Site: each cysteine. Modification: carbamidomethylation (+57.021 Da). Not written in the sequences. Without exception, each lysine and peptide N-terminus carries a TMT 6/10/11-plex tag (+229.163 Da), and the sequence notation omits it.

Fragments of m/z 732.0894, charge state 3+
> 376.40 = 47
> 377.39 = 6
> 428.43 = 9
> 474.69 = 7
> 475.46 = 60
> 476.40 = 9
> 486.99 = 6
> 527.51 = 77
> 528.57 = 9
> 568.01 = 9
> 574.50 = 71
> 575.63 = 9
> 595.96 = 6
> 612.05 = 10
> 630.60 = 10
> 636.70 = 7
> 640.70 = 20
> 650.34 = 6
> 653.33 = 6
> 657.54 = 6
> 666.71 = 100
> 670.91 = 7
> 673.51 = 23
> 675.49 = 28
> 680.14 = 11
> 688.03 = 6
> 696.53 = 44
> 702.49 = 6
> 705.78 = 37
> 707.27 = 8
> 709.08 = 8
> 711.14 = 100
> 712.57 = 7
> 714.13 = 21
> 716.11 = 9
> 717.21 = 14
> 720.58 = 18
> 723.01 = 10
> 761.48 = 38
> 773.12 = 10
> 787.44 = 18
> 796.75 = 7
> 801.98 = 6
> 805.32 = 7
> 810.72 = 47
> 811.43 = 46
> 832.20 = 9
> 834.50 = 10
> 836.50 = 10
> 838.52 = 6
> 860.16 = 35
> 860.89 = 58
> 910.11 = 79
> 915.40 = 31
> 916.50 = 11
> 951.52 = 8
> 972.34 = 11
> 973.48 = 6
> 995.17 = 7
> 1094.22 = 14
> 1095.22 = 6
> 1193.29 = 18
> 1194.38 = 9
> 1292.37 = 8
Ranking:
#1 VVVPYQGPSSDYVVVK, 0.99
PTMs: only the fixed ones
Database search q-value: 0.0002
Protein match: Sortilin-related receptor (SORL1, Q92673)
Position in protein: 1911-1926
Neutral mass: 2193.246 Da
Peak assignments: [(910.11, "b15^2"), (527.51, "b3"), (574.50, "y3"), (475.46, "y2"), (860.89, "b14^2"), (376.40, "y1"), (810.72, "b13^2"), (761.48, "b12^2"), (915.40, "b6"), (673.51, "y4"), (640.70, "y10^2"), (787.44, "b5"), (680.14, "b11^2"), (916.50, "b6 iso1"), (612.05, "y9^2"), (836.50, "y5"), (834.50, "y13^2"), (575.63, "y3 iso1"), (476.40, "y2 iso1"), (428.43, "b2"), (528.57, "b3 iso1"), (951.52, "y6"), (670.91, "b11-H2O^2"), (801.98, "b13-H2O^2"), (377.39, "y1 iso1")]

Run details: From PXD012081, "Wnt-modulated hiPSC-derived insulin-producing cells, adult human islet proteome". The sample was prepared from Homo sapiens. The sample: run type: fraction series; material: hiPSC-derived pancreatic endocrine cells and adult pancreatic islets (mixed in TMT pool); extract: basic pH reversed-phase peptide fraction. The peptides come from proteins digested with trypsin. Note that the data were acquired on Orbitrap Fusion with CID fragmentation. Low-resolution MS/MS; allow 0.5 m/z on fragment masses.